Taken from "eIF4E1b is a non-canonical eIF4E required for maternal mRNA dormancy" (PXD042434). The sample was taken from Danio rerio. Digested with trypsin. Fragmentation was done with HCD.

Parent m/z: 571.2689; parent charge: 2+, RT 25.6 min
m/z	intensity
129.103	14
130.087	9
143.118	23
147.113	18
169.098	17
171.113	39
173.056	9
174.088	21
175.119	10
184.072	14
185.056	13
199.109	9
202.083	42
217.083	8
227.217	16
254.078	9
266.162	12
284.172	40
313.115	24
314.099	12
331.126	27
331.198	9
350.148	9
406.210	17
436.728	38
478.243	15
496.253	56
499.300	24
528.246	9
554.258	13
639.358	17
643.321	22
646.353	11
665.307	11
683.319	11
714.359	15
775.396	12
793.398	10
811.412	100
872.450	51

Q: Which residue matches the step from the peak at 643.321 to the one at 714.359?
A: The residue mass of alanine (A) is 71.037, which matches the gap of 71.038.

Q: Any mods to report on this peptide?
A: No, there is none to report.

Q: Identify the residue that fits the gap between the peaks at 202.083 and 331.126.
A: The peaks are 129.043 apart, matching glutamate (E) with residue mass 129.043.

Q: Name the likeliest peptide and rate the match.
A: NSEPAFPDHK
Certainty: high, 99%

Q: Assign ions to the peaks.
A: 811.412 = y7 | 496.253 = y4 | 202.083 = b2 | 284.172 = y2 | 331.126 = b3 | 313.115 = b3-H2O | 643.321 = y5 | 174.088 = a2 | 147.113 = y1 | 169.098 = PA internal | 406.210 = y7++ | 478.243 = y4-H2O | 714.359 = y6 | 129.103 = y1-H2O | 184.072 = b2-H2O | 185.056 = b2-NH3 | 314.099 = b3-NH3 | 266.162 = y2-H2O | 665.307 = PAFPDH internal | 793.398 = y7-H2O | 350.148 = PDH internal | 528.246 = PAFPD internal | 130.087 = y1-NH3 | 217.083 = SE internal

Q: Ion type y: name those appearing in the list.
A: y1, y2, y4, y5, y6 and y7.

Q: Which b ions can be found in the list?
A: b2 and b3.

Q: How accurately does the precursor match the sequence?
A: Theoretical m/z 571.2673; mass error +2.9 ppm.

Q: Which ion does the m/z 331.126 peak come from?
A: The identity of the m/z 331.126 peak is b3: the first 3 residues (NSE), charge 1+.